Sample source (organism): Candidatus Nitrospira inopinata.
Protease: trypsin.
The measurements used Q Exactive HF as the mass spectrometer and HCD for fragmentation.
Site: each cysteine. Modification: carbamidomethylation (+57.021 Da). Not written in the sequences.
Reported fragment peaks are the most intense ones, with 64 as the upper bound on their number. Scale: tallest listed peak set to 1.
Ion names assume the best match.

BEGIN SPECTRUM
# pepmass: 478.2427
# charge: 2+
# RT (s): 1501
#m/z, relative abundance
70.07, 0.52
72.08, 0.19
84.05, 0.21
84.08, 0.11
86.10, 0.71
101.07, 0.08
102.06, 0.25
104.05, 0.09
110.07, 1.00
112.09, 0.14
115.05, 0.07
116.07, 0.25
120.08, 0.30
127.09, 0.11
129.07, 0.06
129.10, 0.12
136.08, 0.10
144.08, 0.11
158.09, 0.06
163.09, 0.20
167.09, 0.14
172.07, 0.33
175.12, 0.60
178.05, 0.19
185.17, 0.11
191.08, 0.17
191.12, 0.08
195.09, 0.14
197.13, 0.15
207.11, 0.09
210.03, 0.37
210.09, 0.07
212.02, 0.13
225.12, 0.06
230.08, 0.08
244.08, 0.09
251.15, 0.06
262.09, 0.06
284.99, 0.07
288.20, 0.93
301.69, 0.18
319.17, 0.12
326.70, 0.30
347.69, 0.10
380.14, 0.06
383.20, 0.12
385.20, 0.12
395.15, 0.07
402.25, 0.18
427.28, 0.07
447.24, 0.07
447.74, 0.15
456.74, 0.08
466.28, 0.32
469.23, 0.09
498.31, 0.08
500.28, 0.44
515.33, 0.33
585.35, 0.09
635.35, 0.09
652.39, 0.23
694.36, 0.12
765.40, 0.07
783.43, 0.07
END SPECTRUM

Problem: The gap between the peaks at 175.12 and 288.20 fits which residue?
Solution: Gap 113.08: leucine or isoleucine (L/I), residue mass 113.08.

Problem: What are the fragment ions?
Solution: P immonium 70.07 | L/I immonium 86.10 | internal AG-CO 101.07 | H immonium 110.07 | R-NH3 immonium 112.09 | F immonium 120.08 | internal AG 129.07 | y1-NH3 158.09 | a1 163.09 | internal GH-CO 167.09 | y1 175.12 | b1 191.08 | internal GH 195.09 | y2 288.20 | y5^2+ 319.17 | y6^2+ 347.69 | y7^2+ 383.20 | precursor-H2O^2+ 469.23 | y4 500.28 | y6 694.36 | y7 765.40

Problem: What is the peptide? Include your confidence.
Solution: (carb)-FAGHPDLR [90%]

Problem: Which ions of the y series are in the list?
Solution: y1, y2, y4, y5, y6 and y7.

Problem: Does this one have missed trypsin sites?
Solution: No missed sites.